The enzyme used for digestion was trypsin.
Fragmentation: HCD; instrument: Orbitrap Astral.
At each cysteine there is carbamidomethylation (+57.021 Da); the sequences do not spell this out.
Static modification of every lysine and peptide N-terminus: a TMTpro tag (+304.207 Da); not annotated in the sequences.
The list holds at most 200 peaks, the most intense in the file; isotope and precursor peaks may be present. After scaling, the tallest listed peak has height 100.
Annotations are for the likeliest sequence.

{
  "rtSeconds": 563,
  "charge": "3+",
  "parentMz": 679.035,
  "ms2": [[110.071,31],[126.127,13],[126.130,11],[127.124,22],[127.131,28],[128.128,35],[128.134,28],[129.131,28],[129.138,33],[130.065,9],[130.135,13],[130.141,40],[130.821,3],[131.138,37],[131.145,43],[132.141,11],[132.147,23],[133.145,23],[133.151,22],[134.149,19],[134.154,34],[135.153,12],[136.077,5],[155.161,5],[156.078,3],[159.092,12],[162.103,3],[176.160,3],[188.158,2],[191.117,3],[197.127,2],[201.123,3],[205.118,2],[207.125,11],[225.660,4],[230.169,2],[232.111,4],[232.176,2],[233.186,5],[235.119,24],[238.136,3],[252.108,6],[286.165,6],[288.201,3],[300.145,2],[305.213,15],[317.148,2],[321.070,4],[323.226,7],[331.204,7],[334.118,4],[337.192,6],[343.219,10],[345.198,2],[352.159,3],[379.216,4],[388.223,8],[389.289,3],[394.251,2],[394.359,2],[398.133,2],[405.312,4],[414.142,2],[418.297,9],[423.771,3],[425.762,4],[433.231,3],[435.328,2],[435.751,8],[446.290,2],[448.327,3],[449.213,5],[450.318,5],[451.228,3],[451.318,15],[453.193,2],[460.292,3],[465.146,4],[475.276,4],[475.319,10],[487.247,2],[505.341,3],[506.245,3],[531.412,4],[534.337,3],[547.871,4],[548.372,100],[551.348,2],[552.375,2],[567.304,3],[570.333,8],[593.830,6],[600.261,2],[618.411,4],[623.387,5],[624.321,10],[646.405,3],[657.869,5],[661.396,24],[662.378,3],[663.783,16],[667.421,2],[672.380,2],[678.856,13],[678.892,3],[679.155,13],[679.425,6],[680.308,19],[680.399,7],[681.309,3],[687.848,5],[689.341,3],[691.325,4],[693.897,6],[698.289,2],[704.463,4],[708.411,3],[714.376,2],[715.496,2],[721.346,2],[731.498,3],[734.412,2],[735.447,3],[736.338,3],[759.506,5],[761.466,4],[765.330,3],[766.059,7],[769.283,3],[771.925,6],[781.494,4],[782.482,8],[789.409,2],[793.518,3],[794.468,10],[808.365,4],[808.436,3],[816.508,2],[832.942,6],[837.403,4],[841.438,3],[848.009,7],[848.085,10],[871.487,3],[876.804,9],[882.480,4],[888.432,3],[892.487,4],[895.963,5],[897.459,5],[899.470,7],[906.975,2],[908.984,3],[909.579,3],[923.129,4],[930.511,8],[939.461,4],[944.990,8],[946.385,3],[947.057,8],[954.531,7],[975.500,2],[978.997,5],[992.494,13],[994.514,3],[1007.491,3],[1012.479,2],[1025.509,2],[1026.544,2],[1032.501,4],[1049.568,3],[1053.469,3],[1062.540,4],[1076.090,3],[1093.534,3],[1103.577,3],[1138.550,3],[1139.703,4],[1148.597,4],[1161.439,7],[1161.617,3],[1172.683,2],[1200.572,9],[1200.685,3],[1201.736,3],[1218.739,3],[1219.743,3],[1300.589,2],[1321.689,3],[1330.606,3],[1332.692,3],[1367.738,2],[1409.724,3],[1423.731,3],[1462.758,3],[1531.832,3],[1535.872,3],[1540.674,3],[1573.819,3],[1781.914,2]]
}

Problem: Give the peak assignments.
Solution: [(451.32, "y1"), (548.37, "y2"), (343.22, "y3^2+"), (782.48, "y4"), (687.85, "y8^2+"), (475.32, "b2"), (661.40, "b3"), (808.44, "b4"), (994.51, "b5"), (667.42, "y3-18"), (930.51, "b5-64"), (1423.73, "b9-64"), (110.07, "immonium H"), (159.09, "immonium W"), (305.21, "whole tag"), (126.13, "reporter ion"), (126.13, "reporter ion"), (127.12, "reporter ion"), (127.13, "reporter ion"), (128.13, "reporter ion"), (128.13, "reporter ion"), (129.13, "reporter ion"), (129.14, "reporter ion"), (130.14, "reporter ion"), (130.14, "reporter ion"), (131.14, "reporter ion"), (131.15, "reporter ion"), (132.14, "reporter ion"), (132.15, "reporter ion"), (133.15, "reporter ion"), (133.15, "reporter ion"), (134.15, "reporter ion"), (134.15, "reporter ion"), (135.15, "reporter ion")]

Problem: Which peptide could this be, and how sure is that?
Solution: GIWM(+15.99)WCVPHPK
Certainty: almost certain, 98%